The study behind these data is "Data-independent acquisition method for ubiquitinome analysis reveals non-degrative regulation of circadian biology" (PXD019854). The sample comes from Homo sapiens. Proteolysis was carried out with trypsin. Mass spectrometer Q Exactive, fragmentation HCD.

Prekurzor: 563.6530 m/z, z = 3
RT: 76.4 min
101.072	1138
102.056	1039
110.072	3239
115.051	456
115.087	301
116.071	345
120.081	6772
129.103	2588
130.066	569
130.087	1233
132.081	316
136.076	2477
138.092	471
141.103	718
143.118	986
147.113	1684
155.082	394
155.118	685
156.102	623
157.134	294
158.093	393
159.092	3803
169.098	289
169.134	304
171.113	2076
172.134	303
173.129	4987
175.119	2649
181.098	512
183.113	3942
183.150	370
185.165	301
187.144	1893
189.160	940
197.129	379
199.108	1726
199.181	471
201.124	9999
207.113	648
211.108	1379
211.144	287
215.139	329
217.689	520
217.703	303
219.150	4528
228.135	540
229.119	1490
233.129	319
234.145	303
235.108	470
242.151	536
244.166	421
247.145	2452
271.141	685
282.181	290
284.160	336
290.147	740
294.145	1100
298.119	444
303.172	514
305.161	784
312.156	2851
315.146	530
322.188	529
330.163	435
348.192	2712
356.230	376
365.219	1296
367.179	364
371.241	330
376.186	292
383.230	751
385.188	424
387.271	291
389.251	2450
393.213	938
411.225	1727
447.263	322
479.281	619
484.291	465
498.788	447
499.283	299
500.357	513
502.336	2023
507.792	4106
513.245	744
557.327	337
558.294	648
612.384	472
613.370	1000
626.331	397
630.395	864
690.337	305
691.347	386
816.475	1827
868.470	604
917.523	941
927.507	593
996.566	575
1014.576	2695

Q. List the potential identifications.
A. EVTVFVPTWQLK[GG]K (0.99)

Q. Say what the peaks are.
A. immonium Q 101.072 | a1 102.056 | immonium F 120.081 | y1-H2O 129.103 | y1-NH3 130.087 | y1 147.113 | immonium W 159.092 | VP-CO internal 169.134 | PT-CO internal 171.113 | PT-H2O internal 181.098 | VP internal 197.129 | PT internal 199.108 | a2 201.124 | b2-H2O 211.108 | VF-CO internal 219.150 | b2 229.119 | QL internal 242.151 | VF internal 247.145 | b3-H2O 312.156 | WQ internal 315.146 | b3 330.163 | TVF internal 348.192 | LK[GG] internal 356.230 | PTW-H2O internal 367.179 | y2-H2O 371.241 | PTW internal 385.188 | y2 389.251 | b4-H2O 411.225 | VTVF internal 447.263 | QLK[GG] internal 484.291 | y7-H2O++ 498.788 | y7-NH3++ 499.283 | y3 502.336 | y7++ 507.792 | PTWQ internal 513.245 | y8++ 557.327 | b5-H2O 558.294 | y4-H2O 612.384 | y4-NH3 613.370 | PTWQL internal 626.331 | y4 630.395 | y5 816.475 | PTWQLK[GG] internal 868.470 | y6 917.523 | y7-H2O 996.566 | y7 1014.576